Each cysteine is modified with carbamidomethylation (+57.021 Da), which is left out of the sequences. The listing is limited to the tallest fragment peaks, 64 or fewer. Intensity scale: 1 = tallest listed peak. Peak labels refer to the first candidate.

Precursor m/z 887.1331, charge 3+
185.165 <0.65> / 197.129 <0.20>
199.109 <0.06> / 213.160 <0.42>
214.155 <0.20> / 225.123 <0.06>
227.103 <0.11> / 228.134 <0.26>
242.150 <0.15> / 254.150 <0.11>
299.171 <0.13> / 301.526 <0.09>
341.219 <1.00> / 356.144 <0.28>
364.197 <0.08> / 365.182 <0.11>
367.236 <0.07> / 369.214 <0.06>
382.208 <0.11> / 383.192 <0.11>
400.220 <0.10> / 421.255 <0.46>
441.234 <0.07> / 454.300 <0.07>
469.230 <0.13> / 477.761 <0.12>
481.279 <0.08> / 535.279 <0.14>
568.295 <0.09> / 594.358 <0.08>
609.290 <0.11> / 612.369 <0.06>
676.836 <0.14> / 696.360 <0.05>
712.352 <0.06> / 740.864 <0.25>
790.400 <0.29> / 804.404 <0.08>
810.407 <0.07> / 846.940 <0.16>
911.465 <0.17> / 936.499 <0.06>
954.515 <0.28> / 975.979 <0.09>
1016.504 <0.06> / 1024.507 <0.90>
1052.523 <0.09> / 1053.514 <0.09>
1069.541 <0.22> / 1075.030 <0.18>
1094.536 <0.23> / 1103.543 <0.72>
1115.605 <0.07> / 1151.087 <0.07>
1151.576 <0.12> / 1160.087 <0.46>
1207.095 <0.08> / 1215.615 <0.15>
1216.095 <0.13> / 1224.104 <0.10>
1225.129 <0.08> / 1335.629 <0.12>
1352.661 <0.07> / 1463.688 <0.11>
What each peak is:
- 421.255: y3
- 954.515: y7
- 477.761: y7++
- 1069.541: y8
- 535.279: y8++
- 1352.661: y11
- 676.836: y11++
- 712.352: y12++
- 740.864: y13++
- 790.400: y14++
- 846.940: y15++
- 911.465: y16++
- 975.979: y17++
- 1024.507: y18++
- 1075.030: y19++
- 1103.543: y20++
- 1160.087: y21++
- 1224.104: y22++
- 213.160: b2
- 341.219: b3
- 454.300: b4
- 612.369: b6
- 936.499: y7-H2O
- 1052.523: y8-NH3
- 1335.629: y11-NH3
- 1463.688: y13-NH3
- 1094.536: y20-H2O++
- 1151.087: y21-H2O++
- 1151.576: y21-NH3++
- 1215.615: y22-NH3++
- 594.358: b6-H2O
- 185.165: a2
- 199.109: internal-TP
- 214.155: internal-QL-CO
- 227.103: internal-PE
- 228.134: internal-VQ
- 242.150: internal-QL
- 299.171: internal-QLG
- 356.144: internal-PEE
- 369.214: internal-LGTP
- 400.220: internal-QLGT
- 469.230: internal-PEEI
- 568.295: internal-PEEIV
Peptide: IVQLGTPEEIVGAPADDYVRDFVR
Confidence in the match: secure
Runners-up: none in contention
Intensity explained: 83%
Bond coverage: 15 of 23
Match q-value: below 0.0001
Measured neutral mass: 2658.377 Da
Residues whose order the peaks leave open: I1-V2, P14-D16, Y18-D21, F22-R24

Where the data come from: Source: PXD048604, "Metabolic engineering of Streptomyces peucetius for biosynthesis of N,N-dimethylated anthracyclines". Organism of origin: Streptomyces peucetius subsp. caesius. Proteins were cut into peptides with trypsin. The instrument in this experiment was Q Exactive HF; ions were fragmented by HCD.